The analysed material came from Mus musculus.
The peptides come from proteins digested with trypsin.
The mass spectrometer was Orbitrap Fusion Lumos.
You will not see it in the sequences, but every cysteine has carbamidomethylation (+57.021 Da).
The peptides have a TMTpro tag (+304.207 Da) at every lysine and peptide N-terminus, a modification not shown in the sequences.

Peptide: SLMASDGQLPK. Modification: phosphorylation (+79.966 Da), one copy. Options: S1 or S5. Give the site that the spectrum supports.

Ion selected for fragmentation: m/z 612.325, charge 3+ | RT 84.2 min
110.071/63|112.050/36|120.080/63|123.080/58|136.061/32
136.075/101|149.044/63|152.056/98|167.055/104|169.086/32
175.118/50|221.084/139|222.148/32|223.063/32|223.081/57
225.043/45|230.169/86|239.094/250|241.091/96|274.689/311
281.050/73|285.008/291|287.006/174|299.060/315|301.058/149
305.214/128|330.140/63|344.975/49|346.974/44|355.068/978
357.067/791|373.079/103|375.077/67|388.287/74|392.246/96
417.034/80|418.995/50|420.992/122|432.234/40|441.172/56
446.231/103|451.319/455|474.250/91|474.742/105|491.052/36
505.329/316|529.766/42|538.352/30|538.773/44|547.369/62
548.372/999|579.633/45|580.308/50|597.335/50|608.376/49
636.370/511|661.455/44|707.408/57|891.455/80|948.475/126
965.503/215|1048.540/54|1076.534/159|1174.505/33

Localization to S5 is in line with b(1) at 392.246, b(2) at 505.329 and b(3) at 636.370; localization to S1 is not. The modification is located at S5, i.e. SLMAS[+79.9663]DGQLPK.

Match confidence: 99%
Fragment matches: y(1) (451.319), y(2) (548.372), y(2)^2+ (274.689), y(3) (661.455), b(1) (392.246), b(2) (505.329), b(3) (636.370), b(4) (707.408), b(8) (1174.505), b(6)-98 (891.455), b(7)-98 (948.475), b(8)-98 (1076.534), a(3) (608.376), tag ion (305.214)